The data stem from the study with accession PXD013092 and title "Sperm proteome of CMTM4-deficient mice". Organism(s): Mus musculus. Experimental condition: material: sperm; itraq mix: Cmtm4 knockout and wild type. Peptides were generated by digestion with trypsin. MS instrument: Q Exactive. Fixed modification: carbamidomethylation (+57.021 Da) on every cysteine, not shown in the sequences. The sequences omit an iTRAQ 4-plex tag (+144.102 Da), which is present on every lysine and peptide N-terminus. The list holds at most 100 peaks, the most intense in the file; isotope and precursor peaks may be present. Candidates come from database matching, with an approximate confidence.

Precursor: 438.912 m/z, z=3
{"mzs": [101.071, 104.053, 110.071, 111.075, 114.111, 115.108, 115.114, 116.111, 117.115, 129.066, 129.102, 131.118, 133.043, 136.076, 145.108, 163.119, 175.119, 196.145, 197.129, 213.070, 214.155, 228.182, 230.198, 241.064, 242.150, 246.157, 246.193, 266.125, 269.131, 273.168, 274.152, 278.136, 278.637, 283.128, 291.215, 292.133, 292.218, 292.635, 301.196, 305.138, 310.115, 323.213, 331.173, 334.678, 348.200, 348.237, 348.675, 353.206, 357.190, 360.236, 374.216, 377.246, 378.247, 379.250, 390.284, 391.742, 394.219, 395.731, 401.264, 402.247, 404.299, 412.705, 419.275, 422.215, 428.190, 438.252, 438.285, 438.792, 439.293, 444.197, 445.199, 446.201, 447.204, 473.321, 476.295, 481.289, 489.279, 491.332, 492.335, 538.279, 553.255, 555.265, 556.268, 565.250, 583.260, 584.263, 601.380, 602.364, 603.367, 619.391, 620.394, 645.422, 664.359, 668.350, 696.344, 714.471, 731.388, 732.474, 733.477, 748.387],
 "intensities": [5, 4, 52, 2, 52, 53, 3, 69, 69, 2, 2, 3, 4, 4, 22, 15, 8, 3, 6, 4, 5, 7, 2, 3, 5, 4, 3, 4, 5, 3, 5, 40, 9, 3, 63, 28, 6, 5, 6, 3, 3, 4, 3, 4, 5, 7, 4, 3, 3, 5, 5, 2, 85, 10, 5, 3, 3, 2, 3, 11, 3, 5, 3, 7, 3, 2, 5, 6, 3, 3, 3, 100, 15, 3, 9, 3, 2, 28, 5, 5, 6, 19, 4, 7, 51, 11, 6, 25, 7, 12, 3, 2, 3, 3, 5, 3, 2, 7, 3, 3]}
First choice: EGDHLQISK
Assignment confidence: 99%
Modifications: only the fixed ones
Calculated mass: 1313.7183 Da
Share of listed intensity explained: 77%
Cleavages seen: 8 of 8
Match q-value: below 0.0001
Source protein: Palmitoyl-protein thioesterase 1 (Ppt1, O88531)
Location: 286-294
Marked peaks: 446.201 b3; 378.247 y2; 117.115 tag reporter; 116.111 tag reporter; 291.215 y1; 115.108 tag reporter; 114.111 tag reporter; 110.071 imm. H; 583.260 b4; 292.133 b4++; 491.332 y3; 602.364 y4-NH3; 145.108 cleaved tag; 555.265 a4; 447.204 b3 isotope; 619.391 y4; 584.263 b4 isotope; 379.250 y2 isotope; 732.474 y5; 603.367 y4-NH3 isotope; 565.250 b4-H2O; 301.196 y4-H2O++; 292.218 y1 isotope; 601.380 y4-H2O; 360.236 y2-H2O; 292.635 b4++ isotope; 242.150 int. LQ; 492.335 y3 isotope; 274.152 b1; 101.071 imm. Q; 696.344 b5; 214.155 int. LQ-CO; 412.705 b6++; 556.268 a4 isotope; 246.157 a1; 348.675 b5++; 331.173 b2; 620.394 y4 isotope; 115.114 tag reporter; 310.115 int. GDH; 668.350 a5; 283.128 b4-H2O++; 473.321 y3-H2O; 733.477 y5 isotope; 428.190 b3-H2O; 111.075 imm. H isotope